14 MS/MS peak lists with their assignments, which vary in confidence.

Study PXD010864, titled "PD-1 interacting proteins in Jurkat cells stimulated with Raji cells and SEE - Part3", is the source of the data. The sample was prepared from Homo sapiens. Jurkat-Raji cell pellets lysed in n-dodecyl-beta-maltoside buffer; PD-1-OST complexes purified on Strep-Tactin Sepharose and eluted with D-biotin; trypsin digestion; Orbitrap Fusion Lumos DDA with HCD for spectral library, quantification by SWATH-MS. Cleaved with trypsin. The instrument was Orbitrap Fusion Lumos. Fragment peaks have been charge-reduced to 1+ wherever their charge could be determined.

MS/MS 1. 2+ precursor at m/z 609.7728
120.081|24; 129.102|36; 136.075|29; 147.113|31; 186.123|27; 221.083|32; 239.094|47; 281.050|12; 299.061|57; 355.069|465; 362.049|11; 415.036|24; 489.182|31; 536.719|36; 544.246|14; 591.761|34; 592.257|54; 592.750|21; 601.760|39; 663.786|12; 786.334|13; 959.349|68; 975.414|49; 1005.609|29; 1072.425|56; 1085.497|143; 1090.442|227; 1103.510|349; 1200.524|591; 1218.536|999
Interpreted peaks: 147.113 -> y1 | 786.334 -> y6 | 1103.510 -> y9 | 959.349 -> b8 | 1072.425 -> b9 | 129.102 -> y1-H2O | 1085.497 -> y9-H2O | 1218.536 -> prec | 120.081 -> immonium F
Assignment: DGFIDLMELK with a calcium ion in place of two protons (+37.947 Da); the site is not settled (low, 40%)

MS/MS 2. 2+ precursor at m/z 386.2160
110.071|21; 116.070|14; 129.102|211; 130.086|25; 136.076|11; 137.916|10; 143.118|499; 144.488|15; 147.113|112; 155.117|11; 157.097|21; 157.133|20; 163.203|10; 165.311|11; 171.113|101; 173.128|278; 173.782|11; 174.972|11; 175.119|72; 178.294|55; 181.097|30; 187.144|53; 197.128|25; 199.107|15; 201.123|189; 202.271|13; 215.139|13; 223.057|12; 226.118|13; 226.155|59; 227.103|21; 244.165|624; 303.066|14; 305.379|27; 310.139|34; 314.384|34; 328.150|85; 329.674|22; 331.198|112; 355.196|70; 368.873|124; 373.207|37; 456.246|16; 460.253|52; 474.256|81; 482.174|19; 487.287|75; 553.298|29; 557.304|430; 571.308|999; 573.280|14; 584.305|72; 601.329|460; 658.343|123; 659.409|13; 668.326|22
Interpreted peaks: 147.113 -> y1 | 244.165 -> y2 | 373.207 -> y3 | 474.256 -> y4 | 571.308 -> y5 | 658.343 -> y6 | 329.674 -> y6^2+ | 201.123 -> b2 | 129.102 -> y1-H2O | 130.086 -> y1-NH3 | 226.155 -> y2-H2O | 355.196 -> y3-H2O | 456.246 -> y4-H2O | 553.298 -> y5-H2O | 173.128 -> a2 | 171.113 -> int(PT-CO) | 181.097 -> int(PT-H2O) | 199.107 -> int(PT) | 227.103 -> int(EP) | 310.139 -> int(PTE-H2O) | 328.150 -> int(PTE)
Assignment: LSPTEPK (fairly high, 95%)
Molecular formula: C34H58N8O12
Bond coverage: 6 of 6
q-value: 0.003
Protein match: Secretory carrier-associated membrane protein 3 (SCAMP3, O14828)
Location: 75-81

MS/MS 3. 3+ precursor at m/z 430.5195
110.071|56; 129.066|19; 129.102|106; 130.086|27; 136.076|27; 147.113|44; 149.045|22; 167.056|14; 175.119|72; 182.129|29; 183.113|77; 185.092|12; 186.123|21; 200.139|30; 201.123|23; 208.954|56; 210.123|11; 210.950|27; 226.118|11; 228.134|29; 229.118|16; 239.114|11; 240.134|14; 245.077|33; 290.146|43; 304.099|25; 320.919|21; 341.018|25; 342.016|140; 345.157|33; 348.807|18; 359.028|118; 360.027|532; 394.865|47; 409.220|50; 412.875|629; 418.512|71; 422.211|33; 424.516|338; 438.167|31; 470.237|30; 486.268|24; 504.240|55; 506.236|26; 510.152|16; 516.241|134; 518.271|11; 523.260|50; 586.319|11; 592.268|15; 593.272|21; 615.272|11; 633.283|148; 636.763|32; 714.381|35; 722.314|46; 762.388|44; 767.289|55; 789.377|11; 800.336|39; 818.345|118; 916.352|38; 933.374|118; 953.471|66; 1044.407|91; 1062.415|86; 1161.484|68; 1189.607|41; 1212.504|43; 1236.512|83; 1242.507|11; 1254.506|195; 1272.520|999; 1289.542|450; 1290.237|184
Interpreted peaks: 175.119 -> y1 | 409.220 -> y3 | 523.260 -> y4 | 818.345 -> y6 | 933.374 -> y7 | 1062.415 -> y8 | 1161.484 -> y9 | 228.134 -> b2 | 767.289 -> b6 | 506.236 -> y4-NH3 | 800.336 -> y6-H2O | 916.352 -> y7-NH3 | 1044.407 -> y8-H2O | 210.123 -> b2-H2O | 200.139 -> a2 | 424.516 -> prec-H2O^3+ | 1289.542 -> prec
Assignment: QVEDEKNSFR, carrying a calcium ion in place of two protons (+37.947 Da) at an undetermined site (fairly high, 90%)
Protein match: Myosin-9 (MYH9, P35579)
Location: 1333-1342

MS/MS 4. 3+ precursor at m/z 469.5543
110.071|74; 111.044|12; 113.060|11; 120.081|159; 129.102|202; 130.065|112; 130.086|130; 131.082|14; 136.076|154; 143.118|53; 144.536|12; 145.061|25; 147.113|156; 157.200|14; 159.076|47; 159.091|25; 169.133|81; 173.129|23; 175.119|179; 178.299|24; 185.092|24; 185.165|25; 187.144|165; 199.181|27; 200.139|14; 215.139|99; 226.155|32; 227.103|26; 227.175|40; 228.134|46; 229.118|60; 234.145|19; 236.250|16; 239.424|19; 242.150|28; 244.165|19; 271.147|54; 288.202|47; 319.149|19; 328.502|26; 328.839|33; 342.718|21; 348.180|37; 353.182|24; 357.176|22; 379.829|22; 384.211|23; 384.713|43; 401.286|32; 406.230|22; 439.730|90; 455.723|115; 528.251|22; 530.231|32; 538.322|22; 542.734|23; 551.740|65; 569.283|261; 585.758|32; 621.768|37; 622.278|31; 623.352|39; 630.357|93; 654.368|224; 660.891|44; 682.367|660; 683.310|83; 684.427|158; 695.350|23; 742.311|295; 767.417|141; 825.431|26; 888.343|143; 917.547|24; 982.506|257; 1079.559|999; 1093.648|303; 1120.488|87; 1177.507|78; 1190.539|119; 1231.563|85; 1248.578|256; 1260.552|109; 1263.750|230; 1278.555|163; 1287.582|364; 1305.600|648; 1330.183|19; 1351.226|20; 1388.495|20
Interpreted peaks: none made
Assignment: unassigned

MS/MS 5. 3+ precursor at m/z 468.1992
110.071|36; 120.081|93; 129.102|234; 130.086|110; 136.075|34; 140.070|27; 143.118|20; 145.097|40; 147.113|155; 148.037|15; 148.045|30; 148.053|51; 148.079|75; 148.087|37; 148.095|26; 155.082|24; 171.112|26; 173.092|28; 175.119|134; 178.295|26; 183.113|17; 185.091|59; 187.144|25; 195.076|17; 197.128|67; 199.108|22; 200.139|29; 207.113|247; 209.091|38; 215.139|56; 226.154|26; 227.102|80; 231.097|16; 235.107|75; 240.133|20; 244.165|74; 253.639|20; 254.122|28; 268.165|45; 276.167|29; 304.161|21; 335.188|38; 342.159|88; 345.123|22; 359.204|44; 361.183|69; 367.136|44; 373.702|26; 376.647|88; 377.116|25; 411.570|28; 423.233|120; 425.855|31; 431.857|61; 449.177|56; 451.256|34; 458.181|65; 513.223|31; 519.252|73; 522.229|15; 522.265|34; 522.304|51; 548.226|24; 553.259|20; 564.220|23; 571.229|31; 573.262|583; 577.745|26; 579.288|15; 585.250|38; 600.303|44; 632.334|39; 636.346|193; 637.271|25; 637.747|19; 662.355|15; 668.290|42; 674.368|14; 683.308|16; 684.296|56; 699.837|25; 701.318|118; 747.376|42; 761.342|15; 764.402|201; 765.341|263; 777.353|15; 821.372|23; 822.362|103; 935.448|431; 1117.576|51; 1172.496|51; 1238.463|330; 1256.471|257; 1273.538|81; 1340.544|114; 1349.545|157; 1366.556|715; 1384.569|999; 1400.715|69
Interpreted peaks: 147.113 -> y1 | 458.181 -> y7^2+ | 522.229 -> y8^2+ | 1172.496 -> y9 | 1273.538 -> y10 | 637.271 -> y10^2+ | 231.097 -> b2 | 571.229 -> b9^2+ | 1256.471 -> b10 | 129.102 -> y1-H2O | 130.086 -> y1-NH3 | 449.177 -> y7-H2O^2+ | 513.223 -> y8-H2O^2+ | 577.745 -> y9-H2O^2+ | 1238.463 -> b10-H2O
Assignment: ETEKDC[+57.0215]LNLDK, carrying a calcium ion in place of two protons (+37.947 Da) at an undetermined site (low, 40%)

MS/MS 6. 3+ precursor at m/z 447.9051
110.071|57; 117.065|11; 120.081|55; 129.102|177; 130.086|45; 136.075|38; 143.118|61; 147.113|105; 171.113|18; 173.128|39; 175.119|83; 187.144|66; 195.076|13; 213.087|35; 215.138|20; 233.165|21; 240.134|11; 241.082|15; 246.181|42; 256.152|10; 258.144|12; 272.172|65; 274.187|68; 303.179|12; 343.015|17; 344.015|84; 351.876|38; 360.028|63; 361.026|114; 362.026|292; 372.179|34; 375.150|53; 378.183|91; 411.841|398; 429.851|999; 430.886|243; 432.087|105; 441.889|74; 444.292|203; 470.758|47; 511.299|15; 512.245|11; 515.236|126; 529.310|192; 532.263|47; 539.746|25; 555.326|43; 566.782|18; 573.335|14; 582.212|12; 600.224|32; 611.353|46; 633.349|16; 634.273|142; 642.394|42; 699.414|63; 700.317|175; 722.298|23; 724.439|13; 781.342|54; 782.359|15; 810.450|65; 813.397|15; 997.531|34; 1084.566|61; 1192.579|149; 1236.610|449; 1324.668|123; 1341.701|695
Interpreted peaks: 175.119 -> y1 | 272.172 -> y2 | 529.310 -> y4 | 642.394 -> y5 | 699.414 -> y6 | 515.236 -> b3 | 700.317 -> b5 | 813.397 -> b6 | 511.299 -> y4-H2O | 256.152 -> y4-H2O^2+ | 810.450 -> y7-NH3 | 1341.701 -> prec
Assignment: [+57.0215]-RWDQGLEKPR (very low, 25%); or RWD[+57.0215]QGLEKPR (very low, 10%)

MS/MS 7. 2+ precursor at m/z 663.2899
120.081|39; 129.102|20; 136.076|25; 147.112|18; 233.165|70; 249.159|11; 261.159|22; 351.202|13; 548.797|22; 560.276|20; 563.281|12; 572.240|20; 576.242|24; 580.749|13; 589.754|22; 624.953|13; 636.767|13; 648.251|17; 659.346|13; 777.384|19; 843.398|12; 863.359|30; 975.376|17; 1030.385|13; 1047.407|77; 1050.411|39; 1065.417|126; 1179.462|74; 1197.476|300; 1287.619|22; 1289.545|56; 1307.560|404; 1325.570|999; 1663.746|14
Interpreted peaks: 147.112 -> y1 | 351.202 -> y3 | 863.359 -> y7 | 1065.417 -> y9 | 589.754 -> y10^2+ | 261.159 -> b2 | 975.376 -> b8 | 1179.462 -> b10 | 129.102 -> y1-H2O | 1047.407 -> y9-H2O | 580.749 -> y10-H2O^2+ | 233.165 -> a2 | 1325.570 -> prec | 120.081 -> immonium F | 136.076 -> immonium Y
Assignment: FLSDVYPDGFK with a calcium ion in place of two protons (+37.947 Da); the site is not settled (fairly high, 90%)
Protein match: Propionyl-CoA carboxylase alpha chain, mitochondrial (PCCA, P05165)
Location: 503-513

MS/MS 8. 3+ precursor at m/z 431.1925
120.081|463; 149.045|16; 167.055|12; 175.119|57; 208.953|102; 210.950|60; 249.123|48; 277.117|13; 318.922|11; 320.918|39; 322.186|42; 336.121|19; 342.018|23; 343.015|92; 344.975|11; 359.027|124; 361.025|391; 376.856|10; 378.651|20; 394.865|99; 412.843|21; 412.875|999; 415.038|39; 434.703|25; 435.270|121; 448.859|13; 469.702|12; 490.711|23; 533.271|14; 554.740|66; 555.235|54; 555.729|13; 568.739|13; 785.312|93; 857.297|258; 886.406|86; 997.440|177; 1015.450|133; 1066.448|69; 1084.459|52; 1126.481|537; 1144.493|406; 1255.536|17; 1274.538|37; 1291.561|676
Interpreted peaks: 175.119 -> y1 | 322.186 -> y2 | 435.270 -> y3 | 1015.450 -> y8 | 1144.493 -> y9 | 277.117 -> b2 | 857.297 -> b7 | 533.271 -> y4-NH3 | 997.440 -> y8-H2O | 1126.481 -> y9-H2O | 249.123 -> a2 | 1291.561 -> prec | 120.081 -> immonium F
Assignment: FEELNADLFR plus a calcium ion in place of two protons (+37.947 Da), site not determined (fairly high, 90%)

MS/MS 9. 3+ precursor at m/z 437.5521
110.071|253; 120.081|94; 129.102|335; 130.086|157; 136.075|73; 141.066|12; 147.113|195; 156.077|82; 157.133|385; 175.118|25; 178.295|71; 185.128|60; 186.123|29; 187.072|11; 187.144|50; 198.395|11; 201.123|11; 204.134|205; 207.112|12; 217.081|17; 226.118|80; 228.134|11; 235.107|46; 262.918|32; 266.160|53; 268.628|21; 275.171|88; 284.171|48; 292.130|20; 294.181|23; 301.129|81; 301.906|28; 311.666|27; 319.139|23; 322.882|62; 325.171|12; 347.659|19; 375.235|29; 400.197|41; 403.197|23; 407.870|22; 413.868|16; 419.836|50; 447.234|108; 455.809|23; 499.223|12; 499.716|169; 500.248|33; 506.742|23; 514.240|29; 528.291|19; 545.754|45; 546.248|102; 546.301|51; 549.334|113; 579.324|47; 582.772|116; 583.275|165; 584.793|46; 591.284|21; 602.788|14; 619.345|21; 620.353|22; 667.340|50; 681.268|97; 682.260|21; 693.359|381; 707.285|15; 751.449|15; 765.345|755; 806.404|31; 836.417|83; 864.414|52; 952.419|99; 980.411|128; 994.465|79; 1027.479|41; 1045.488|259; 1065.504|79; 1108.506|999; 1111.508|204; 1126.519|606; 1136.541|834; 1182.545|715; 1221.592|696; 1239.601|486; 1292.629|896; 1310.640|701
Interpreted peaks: 147.113 -> y1 | 284.171 -> y2 | 447.234 -> y3 | 546.301 -> y4 | 506.742 -> y8^2+ | 1126.519 -> y9 | 1239.601 -> y10 | 185.128 -> b2 | 765.345 -> b7 | 864.414 -> b8 | 1027.479 -> b9 | 582.772 -> b10^2+ | 129.102 -> y1-H2O | 130.086 -> y1-NH3 | 266.160 -> y2-H2O | 528.291 -> y4-H2O | 681.268 -> y5-H2O | 994.465 -> y8-H2O | 1108.506 -> y9-H2O | 1221.592 -> y10-H2O | 157.133 -> a2 | 836.417 -> a8 | 1310.640 -> prec | 201.123 -> int(SI) | 228.134 -> int(LN) | 301.129 -> int(YH) | 400.197 -> int(VYH) | 110.071 -> immonium H | 136.075 -> immonium Y | 583.275 -> b10^2+ 13C
Assignment: ALNSIIDVYHK + a calcium ion in place of two protons (+37.947 Da) (site open) (fairly high, 90%)
Protein match: Protein S100-A8 (S100A8, P05109)
Location: 8-18

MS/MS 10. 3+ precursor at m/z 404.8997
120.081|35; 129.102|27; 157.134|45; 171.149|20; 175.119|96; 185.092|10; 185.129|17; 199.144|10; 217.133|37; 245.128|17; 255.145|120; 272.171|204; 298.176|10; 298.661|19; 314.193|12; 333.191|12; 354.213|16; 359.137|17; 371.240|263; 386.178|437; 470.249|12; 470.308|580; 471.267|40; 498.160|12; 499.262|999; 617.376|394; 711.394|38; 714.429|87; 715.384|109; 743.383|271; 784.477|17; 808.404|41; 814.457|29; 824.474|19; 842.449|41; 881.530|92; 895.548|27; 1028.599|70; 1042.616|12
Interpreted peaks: 175.119 -> y1 | 272.171 -> y2 | 371.240 -> y3 | 470.308 -> y4 | 617.376 -> y5 | 714.429 -> y6 | 386.178 -> b3 | 499.262 -> b4 | 298.661 -> b5^2+ | 743.383 -> b6 | 842.449 -> b7 | 471.267 -> b8^2+ | 255.145 -> y2-NH3 | 354.213 -> y3-NH3 | 715.384 -> a6 | 814.457 -> a7 | 171.149 -> int(VV-CO) | 199.144 -> int(VV) | 217.133 -> int(PF-CO) | 245.128 -> int(PF) | 120.081 -> immonium F
Assignment: [+57.0215]-RGDLPFVVPR (medium, 65%); or RGD[+57.0215]LPFVVPR (very low, 10%)

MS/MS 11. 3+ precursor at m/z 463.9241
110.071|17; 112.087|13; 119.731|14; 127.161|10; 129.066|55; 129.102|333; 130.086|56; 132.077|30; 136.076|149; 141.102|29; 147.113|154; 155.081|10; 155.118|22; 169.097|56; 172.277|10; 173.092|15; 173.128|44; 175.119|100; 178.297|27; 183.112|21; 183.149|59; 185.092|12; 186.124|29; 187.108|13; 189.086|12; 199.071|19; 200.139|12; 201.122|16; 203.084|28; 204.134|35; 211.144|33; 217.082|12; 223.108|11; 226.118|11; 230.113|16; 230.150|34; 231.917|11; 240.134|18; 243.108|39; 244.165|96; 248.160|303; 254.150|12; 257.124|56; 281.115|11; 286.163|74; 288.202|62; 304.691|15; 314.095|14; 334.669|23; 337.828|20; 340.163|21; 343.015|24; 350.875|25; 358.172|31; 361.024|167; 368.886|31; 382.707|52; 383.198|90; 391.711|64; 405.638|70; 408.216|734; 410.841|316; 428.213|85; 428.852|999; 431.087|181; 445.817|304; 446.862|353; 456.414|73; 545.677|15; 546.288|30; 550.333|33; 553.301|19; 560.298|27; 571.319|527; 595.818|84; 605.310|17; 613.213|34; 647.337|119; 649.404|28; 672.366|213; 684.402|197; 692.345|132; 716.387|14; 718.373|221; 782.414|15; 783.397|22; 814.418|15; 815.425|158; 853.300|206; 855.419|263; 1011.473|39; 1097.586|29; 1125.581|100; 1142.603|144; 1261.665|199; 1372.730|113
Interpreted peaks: 147.113 -> y1 | 248.160 -> y2 | 605.310 -> y5 | 692.345 -> y6 | 560.298 -> y9^2+ | 595.818 -> y10^2+ | 1261.665 -> y11 | 200.139 -> b2 | 1142.603 -> b10 | 129.102 -> y1-H2O | 130.086 -> y1-NH3 | 230.150 -> y2-H2O | 173.092 -> y3-H2O^2+ | 183.112 -> b2-NH3 | 254.150 -> b3-NH3 | 553.301 -> b5-NH3 | 1125.581 -> b10-NH3
Assignment: KAALE[+57.0215]KSLEDTK (very low, 30%); or KAALEK[+57.0215]SLEDTK (very low, 10%)

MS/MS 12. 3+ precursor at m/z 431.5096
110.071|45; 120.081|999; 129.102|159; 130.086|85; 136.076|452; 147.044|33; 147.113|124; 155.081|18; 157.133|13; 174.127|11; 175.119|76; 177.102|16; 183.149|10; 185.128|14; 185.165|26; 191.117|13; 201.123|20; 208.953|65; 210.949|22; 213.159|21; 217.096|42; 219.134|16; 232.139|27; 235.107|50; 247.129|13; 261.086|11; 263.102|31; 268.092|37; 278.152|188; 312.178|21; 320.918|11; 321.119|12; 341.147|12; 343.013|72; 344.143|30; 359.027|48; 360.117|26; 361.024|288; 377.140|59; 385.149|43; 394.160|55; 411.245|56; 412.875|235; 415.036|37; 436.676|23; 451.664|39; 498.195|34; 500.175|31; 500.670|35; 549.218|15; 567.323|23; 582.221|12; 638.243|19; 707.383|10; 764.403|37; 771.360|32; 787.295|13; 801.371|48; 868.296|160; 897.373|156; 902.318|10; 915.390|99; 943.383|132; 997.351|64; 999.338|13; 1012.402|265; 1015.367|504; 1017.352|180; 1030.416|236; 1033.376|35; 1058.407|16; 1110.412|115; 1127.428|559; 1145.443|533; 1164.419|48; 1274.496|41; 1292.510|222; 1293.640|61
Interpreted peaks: 147.113 -> y1 | 278.152 -> y2 | 915.390 -> y8 | 1030.416 -> y9 | 344.143 -> y9^3+ | 1145.443 -> y10 | 263.102 -> b2 | 1015.367 -> b9 | 129.102 -> y1-H2O | 130.086 -> y1-NH3 | 897.373 -> y8-H2O | 1012.402 -> y9-H2O | 1127.428 -> y10-H2O | 360.117 -> b3-H2O | 997.351 -> b9-H2O | 235.107 -> a2 | 1292.510 -> prec | 120.081 -> immonium F
Assignment: FDDAVVQSDMK with a calcium ion in place of two protons (+37.947 Da); the site is not settled (fairly high, 90%)
Protein match: Heat shock cognate 71 kDa protein (HSPA8, P11142)
Location: 78-88

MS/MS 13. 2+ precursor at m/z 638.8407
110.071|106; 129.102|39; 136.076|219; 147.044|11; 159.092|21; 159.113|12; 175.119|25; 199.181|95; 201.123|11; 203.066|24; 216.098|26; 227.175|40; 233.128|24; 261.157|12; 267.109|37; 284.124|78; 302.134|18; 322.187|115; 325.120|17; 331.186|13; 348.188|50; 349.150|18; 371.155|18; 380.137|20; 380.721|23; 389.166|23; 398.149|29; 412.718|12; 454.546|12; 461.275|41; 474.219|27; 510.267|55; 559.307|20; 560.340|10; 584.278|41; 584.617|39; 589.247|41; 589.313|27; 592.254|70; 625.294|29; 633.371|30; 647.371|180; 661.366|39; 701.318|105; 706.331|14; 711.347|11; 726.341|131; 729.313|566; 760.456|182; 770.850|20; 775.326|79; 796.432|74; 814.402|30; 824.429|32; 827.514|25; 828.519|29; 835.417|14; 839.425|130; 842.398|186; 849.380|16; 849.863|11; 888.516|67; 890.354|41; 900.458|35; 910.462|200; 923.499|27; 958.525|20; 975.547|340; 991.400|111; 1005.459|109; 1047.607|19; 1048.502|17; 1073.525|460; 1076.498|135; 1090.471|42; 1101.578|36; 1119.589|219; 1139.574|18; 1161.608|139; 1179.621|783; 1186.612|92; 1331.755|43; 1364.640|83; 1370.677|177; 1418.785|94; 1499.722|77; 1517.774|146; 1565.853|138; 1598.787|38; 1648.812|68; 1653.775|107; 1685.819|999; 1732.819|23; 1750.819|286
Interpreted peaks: 261.157 -> y3 | 348.188 -> y4 | 461.275 -> y5 | 560.340 -> y6 | 647.371 -> y7 | 760.456 -> y8 | 888.516 -> y9 | 975.547 -> y10 | 203.066 -> b2 | 302.134 -> b3 | 389.166 -> b4 | 129.102 -> y1-H2O | 958.525 -> y10-NH3 | 284.124 -> b3-H2O | 371.155 -> b4-H2O
Assignment: N[+0.9840]SVSQISVLSGGK (fairly high, 90%)
Molecular formula: C53H93N15O21
Bond coverage: 9 of 12
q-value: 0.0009
Protein match: Actin-related protein 2/3 complex subunit 1B (ARPC1B, O15143)
Location: 327-339

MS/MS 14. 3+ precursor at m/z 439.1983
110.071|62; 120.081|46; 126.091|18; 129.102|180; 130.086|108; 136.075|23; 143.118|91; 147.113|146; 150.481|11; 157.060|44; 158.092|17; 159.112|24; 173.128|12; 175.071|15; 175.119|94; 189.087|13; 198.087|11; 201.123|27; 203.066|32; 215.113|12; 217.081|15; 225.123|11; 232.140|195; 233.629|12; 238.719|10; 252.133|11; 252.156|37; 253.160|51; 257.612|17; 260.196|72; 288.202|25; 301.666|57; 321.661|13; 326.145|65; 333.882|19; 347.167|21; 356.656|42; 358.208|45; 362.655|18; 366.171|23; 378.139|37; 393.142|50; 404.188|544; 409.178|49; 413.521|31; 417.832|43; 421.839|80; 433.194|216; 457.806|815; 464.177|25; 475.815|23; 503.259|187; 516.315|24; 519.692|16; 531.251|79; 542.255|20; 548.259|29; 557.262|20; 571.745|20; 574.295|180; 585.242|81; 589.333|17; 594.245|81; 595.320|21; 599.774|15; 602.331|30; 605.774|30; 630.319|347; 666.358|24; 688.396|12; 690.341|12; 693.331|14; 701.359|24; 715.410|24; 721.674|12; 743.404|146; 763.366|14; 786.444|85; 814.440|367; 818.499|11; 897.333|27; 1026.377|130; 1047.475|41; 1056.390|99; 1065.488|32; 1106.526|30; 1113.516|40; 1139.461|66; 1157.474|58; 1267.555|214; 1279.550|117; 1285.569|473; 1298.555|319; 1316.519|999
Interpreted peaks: 147.113 -> y1 | 260.196 -> y2 | 257.612 -> y4^2+ | 1113.516 -> y9 | 557.262 -> y9^2+ | 203.066 -> b2 | 1056.390 -> b9 | 585.242 -> b10^2+ | 129.102 -> y1-H2O | 130.086 -> y1-NH3 | 409.178 -> y3-H2O | 548.259 -> y9-H2O^2+ | 605.774 -> y10-H2O^2+ | 519.692 -> b9-H2O^2+ | 175.071 -> a2 | 433.194 -> prec-H2O^3+
Assignment: SDQSRLDSELK plus a calcium ion in place of two protons (+37.947 Da), site not determined (very low, 35%)